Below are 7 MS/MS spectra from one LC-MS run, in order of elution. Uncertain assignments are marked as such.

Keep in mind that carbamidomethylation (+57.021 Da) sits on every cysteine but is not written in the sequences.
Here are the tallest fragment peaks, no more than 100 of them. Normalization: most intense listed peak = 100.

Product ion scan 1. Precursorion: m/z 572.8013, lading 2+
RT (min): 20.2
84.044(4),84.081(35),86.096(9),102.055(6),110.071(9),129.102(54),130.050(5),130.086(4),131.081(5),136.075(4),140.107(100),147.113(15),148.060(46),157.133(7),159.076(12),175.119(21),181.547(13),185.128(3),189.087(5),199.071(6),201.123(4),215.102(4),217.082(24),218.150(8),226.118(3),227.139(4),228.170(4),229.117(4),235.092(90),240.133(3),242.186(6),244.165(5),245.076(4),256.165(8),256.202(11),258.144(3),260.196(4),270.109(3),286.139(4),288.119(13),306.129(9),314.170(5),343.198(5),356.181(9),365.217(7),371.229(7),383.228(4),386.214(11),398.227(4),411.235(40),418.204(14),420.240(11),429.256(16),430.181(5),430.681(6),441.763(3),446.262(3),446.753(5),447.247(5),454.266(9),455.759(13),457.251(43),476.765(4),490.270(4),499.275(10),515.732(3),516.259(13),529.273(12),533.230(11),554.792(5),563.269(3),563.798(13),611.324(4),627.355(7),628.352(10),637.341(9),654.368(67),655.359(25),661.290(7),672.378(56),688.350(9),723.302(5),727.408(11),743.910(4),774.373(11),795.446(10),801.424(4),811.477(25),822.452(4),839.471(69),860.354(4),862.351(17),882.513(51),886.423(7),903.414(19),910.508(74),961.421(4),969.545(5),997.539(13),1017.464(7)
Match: RTQAPTK(prop)ASE
Chance of being right: 0.90
Molecular formula: C47H81N15O18
Precursor mass error: -0.3 ppm
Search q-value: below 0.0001
Protein: Large ribosomal subunit protein eL29 (RPL29, P47914)
Position in protein: 150-159
Measured neutral mass: 1143.588 Da
Residues whose order the peaks leave open: R1-Q3, P5-K7
Labelled peaks: {"84.044": "immonium E-18", "102.055": "immonium E", "130.050": "y1-18", "148.060": "y1", "217.082": "y2-18", "235.092": "y2", "288.119": "y3-18", "306.129": "y3", "343.198": "K(prop)AS internal", "365.217": "PTK(prop)-18 internal", "383.228": "PTK(prop) internal", "386.214": "b3", "411.235": "b7-18^2", "420.240": "b7^2", "429.256": "a4", "446.753": "b8-18^2", "447.247": "b8-17^2", "454.266": "APTK(prop) internal", "455.759": "b8^2", "457.251": "b4", "490.270": "b9-18^2", "499.275": "b9^2", "563.798": "parent-18^2", "637.341": "b6-18", "688.350": "y6", "811.477": "a7", "822.452": "b7-17", "839.471": "b7", "882.513": "a8", "910.508": "b8", "969.545": "a9", "997.539": "b9"}

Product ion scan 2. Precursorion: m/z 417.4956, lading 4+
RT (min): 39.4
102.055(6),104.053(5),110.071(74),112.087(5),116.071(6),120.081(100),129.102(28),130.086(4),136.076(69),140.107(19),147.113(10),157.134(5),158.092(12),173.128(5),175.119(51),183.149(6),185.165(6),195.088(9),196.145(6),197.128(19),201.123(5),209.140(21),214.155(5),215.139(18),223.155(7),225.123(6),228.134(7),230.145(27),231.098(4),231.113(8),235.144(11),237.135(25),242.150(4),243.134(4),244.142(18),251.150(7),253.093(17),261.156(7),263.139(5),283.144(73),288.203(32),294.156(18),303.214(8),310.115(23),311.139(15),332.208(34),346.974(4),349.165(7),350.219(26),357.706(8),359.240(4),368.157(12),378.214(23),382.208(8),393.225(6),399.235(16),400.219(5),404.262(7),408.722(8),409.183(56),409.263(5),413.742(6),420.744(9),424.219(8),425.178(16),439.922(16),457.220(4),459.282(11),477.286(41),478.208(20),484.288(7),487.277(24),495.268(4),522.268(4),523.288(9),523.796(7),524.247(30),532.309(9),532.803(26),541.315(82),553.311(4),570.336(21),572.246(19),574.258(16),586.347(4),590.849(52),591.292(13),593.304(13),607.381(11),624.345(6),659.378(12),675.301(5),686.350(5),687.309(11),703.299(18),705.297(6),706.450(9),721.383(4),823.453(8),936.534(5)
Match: HVLHVQLNRPNK(prop)R
Chance of being right: 0.90
Molecular formula: C73H123N27O18
Precursor mass error: -0.4 ppm
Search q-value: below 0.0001
Protein: Delta(3,5)-Delta(2,4)-dienoyl-CoA isomerase, mitochondrial (ECH1, Q13011)
Position in protein: 66-78
Measured neutral mass: 1665.953 Da
Residues whose order the peaks leave open: H1-V2, N8-R9, P10-N11
Labelled peaks: {"110.071": "immonium H", "112.087": "immonium R-17", "158.092": "y1-17", "175.119": "y1", "209.140": "a2", "237.135": "b2", "244.142": "b4^2", "332.208": "b3-18", "350.219": "b3", "357.706": "b6^2", "359.240": "y2", "420.744": "y6^2", "439.922": "y10^3", "459.282": "a4", "477.286": "y7^2", "487.277": "b4", "532.803": "y8-17^2", "541.315": "y8^2", "553.311": "y4-17", "570.336": "y4", "586.347": "b5", "590.849": "y9^2", "659.378": "y10^2", "823.453": "y6-17", "936.534": "y7-17"}

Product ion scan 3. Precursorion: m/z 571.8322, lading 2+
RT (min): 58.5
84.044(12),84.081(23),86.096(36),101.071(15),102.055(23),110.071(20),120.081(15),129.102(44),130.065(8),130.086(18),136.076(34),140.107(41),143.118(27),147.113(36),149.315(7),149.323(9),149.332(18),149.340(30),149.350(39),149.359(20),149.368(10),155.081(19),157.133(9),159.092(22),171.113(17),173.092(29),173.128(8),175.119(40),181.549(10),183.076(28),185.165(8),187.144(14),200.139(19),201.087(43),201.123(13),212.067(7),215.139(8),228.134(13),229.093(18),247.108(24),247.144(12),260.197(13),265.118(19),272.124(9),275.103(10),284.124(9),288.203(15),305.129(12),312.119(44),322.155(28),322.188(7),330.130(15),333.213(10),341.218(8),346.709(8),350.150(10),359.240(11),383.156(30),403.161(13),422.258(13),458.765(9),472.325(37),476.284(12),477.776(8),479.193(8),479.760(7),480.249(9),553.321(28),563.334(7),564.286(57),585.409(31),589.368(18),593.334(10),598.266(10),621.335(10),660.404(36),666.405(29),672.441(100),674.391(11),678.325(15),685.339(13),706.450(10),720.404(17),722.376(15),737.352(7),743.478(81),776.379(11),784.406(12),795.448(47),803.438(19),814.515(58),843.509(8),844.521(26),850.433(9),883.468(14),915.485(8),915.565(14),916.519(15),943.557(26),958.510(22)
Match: GLEHK(prop)VYLK
Chance of being right: 0.40
Measured neutral mass: 1141.650 Da
Labelled peaks: {"84.044": "immonium E-18", "84.081": "immonium K-17", "86.096": "immonium L/I", "102.055": "immonium E", "110.071": "immonium H", "129.102": "y1-18", "130.086": "y1-17", "136.076": "immonium Y", "143.118": "a2", "147.113": "y1", "171.113": "b2", "260.197": "y2", "422.258": "y6^2", "477.776": "y7-18^2", "621.335": "b5", "706.450": "y5", "720.404": "b6", "843.509": "y6", "883.468": "b7"}

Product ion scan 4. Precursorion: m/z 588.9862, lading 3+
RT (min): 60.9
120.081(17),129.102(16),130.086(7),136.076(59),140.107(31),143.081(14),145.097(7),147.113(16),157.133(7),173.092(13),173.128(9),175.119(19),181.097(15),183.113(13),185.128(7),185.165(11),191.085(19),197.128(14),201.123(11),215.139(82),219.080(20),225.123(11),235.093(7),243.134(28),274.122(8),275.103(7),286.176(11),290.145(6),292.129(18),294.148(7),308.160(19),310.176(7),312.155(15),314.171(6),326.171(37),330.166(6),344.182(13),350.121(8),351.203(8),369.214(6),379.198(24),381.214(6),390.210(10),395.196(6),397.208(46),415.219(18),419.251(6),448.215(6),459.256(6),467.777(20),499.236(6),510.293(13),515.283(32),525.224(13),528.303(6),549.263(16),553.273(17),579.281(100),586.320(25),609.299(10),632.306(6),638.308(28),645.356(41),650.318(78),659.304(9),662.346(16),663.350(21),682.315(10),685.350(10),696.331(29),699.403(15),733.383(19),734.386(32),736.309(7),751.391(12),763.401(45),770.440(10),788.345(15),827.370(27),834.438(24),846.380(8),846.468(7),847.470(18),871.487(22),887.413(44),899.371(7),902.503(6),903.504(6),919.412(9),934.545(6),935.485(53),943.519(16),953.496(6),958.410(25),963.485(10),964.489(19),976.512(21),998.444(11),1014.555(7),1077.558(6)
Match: MGHAGAIIAGGK(prop)GGAK(prop)EK
Chance of being right: 0.40
Measured neutral mass: 1763.937 Da
Labelled peaks: {"129.102": "y1-18", "130.086": "y1-17", "147.113": "y1", "525.224": "b6", "638.308": "b7", "645.356": "y6", "733.383": "b8-18", "751.391": "b8", "943.519": "y9", "1014.555": "y10"}

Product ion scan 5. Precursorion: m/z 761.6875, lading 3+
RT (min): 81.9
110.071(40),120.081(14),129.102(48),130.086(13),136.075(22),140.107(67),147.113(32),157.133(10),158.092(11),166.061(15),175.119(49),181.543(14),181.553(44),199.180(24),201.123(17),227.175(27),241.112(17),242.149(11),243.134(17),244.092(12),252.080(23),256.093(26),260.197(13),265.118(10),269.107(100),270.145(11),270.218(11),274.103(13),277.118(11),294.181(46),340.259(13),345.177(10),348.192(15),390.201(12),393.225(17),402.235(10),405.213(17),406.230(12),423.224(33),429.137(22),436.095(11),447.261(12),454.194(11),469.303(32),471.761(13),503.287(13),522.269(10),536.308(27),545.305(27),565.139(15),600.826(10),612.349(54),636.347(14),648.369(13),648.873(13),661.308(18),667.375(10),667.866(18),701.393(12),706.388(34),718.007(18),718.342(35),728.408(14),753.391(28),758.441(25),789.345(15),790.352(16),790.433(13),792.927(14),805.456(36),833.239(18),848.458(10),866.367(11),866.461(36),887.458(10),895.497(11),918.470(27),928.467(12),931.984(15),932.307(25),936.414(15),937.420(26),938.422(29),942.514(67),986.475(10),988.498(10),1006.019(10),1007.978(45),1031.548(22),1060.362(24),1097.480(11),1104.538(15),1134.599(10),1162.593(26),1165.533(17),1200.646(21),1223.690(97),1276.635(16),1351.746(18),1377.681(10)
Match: MHCCDEVQPK(prop)HVK(prop)EAFR
Chance of being right: 0.90
Molecular formula: C97H151N29O29S3
Precursor mass error: +0.5 ppm
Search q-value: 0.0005
Protein: DNA replication licensing factor MCM6 (MCM6, Q14566)
Position in protein: 634-650
Measured neutral mass: 2282.041 Da
Residues whose order the peaks leave open: C4-D5, P9-K10, A15-F16
Labelled peaks: {"110.071": "immonium H", "120.081": "immonium F", "158.092": "y1-17", "175.119": "y1", "241.112": "a2", "269.107": "b2", "393.225": "y3", "429.137": "b3", "436.095": "CCD internal", "471.761": "y7^2", "522.269": "y4", "565.139": "CCDE internal", "612.349": "y9^2", "667.375": "y10-18^2", "667.866": "y10-17^2", "706.388": "y5", "718.007": "y16^3", "718.342": "y16^3+i", "790.433": "y12^2", "805.456": "y6", "833.239": "b6", "932.307": "b7", "942.514": "y7", "1007.978": "y15^2", "1060.362": "b8", "1223.690": "y9", "1351.746": "y10"}

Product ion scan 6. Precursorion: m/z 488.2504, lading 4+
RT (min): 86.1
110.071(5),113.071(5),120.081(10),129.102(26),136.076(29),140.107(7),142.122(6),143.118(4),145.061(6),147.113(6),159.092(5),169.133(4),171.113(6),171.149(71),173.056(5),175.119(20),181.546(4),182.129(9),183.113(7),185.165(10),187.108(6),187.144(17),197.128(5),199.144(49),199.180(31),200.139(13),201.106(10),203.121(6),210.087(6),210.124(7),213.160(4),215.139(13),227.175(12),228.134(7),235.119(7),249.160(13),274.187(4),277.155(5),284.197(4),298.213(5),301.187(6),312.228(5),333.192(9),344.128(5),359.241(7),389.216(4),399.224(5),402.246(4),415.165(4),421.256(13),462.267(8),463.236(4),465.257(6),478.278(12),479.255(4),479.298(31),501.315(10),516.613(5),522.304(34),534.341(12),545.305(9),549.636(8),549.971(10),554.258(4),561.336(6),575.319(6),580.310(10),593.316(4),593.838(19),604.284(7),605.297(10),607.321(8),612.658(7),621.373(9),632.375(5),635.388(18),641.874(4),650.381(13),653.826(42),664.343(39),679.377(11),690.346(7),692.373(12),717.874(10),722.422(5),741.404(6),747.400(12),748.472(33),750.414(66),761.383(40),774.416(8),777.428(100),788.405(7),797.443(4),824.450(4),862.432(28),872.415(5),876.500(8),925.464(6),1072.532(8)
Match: N(deam)GMVLKPHFHK(prop)DWQR
Chance of being right: 0.40
Measured neutral mass: 1948.972 Da
Labelled peaks: {"110.071": "immonium H", "120.081": "immonium F", "145.061": "a2", "159.092": "immonium W", "173.056": "b2", "175.119": "y1", "463.236": "y6^2", "516.613": "y11^3", "549.636": "y12^3", "549.971": "y12^3+i", "593.316": "y13^3", "604.284": "y4", "605.297": "y8^2", "653.826": "y9^2", "717.874": "y10^2", "774.416": "y11^2", "788.405": "y5", "925.464": "y6", "1072.532": "y7"}

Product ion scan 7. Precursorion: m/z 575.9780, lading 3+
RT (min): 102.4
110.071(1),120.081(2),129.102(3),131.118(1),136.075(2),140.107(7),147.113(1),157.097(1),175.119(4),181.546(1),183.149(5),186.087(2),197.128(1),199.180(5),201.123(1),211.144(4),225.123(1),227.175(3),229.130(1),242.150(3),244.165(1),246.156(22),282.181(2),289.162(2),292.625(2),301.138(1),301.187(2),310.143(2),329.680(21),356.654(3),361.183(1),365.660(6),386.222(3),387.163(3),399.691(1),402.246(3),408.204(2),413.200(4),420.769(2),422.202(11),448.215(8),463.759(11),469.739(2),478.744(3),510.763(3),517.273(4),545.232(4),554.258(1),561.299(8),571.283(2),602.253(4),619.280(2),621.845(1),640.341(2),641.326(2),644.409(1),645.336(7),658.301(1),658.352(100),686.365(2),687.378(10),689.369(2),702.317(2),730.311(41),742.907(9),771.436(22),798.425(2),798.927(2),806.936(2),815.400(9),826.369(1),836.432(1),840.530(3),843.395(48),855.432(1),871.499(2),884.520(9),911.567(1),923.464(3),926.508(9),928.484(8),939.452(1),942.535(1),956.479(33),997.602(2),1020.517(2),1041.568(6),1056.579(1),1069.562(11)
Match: VGGSGVNVNAK(prop)GLDLGGR
Chance of being right: 0.40
Measured neutral mass: 1724.912 Da
Labelled peaks: {"129.102": "a2", "157.097": "b2", "175.119": "y1", "289.162": "y3", "402.246": "y4", "517.273": "y5", "554.258": "b7-17", "571.283": "b7", "687.378": "y7", "855.432": "b10", "871.499": "y8", "942.535": "y9", "1056.579": "y10"}

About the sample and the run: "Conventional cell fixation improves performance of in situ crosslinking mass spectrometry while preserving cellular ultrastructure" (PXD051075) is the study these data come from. Species listed for the study: Escherichia coli and Homo sapiens. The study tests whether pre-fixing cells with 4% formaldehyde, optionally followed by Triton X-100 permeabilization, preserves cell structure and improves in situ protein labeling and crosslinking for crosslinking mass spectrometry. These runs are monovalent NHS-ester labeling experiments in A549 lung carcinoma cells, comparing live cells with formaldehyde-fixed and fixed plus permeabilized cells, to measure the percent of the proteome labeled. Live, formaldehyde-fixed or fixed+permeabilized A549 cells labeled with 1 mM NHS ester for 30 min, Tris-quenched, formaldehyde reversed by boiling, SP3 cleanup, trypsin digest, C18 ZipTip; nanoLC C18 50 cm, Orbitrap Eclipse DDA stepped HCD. Recorded for this sample: strain: A549; material: cells; treatment: 4% formaldehyde fixation; dose: 1 mM labeling reagent; time: 30 min labeling; medium: Ham's F-12K with 10% FBS. Protein cleavage by trypsin. The mass spectrometer used was Orbitrap Eclipse, with HCD as the fragmentation method.